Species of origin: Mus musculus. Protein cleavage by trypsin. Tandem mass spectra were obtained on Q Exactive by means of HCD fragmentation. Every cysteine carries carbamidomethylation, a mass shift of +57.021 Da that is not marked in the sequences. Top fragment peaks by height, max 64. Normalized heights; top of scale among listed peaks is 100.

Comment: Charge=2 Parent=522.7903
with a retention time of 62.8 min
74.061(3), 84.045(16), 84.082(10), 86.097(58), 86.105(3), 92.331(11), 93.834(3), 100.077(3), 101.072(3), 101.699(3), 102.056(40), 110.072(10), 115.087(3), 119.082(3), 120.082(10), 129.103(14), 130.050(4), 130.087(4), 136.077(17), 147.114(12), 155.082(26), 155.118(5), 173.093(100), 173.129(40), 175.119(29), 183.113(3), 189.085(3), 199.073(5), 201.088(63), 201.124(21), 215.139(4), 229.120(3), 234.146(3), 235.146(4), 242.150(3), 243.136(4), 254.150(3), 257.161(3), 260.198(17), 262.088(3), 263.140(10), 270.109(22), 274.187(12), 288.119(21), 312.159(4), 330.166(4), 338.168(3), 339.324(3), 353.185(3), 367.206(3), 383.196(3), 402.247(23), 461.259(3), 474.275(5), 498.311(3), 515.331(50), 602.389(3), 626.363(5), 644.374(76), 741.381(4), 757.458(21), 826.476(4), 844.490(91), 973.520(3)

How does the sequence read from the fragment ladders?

The precursor is at m/z 522.7903, its charge is 2+, and its neutral mass is 1043.566 Da.

y ions read from the C-terminal end; the starting point is water plus a proton (19.018):
y1 175.119: +156.101 = R
y2 274.187: +99.068 = V
y3 402.247: +128.060 = Q
y4 515.331: +113.084 = L/I
y5 644.374: +129.043 = E
y6 757.458: +113.084 = L/I
y7 844.490: +87.032 = S
Difference between MH+ and the last y ion: 200.08 = a gap that may be A + E (this step gives no order)

b ladder, starting at 1.007 for a proton, read from the N-terminus:
b2 201.088: +200.081 = a gap that may be A + E (this step gives no order)
b3 288.119: +87.031 = S

So far the sequence reads (200.081 Da)SLELQVR, with masses in place of the unread parts. Leu and Ile weigh the same, so both are written L.

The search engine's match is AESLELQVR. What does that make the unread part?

AE accounts for the 200.081 gap (calc. 200.080).
Calculated mass 1043.561 Da; observed 1043.566 Da.

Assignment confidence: confident
Explained peaks: y1 +R = 175.119 | y2 +V = 274.187 | y3 +Q = 402.247 | y4 +L = 515.331 | y5 +E = 644.374 | y6 +L = 757.458 | y7 +S = 844.490 | b2 +AE = 201.088 | b3 +S = 288.119 | y2-NH3 = 257.161 | y5-H2O = 626.363 | y7-H2O = 826.476 | b3-H2O = 270.109 | b4-H2O = 383.196 | a2 = 173.093 | int(SL-CO) = 173.129 | int(SL-H2O) = 183.113 | int(SL) = 201.124 | int(LE-CO) = 215.139 | int(LQ) = 242.150 | int(LE) = 243.136 | int(ESL-H2O) = 312.159 | int(ESL) = 330.166 | Imm-E-H2O = 84.045 | Imm-L/I = 86.097 | Imm-Q = 101.072 | Imm-E = 102.056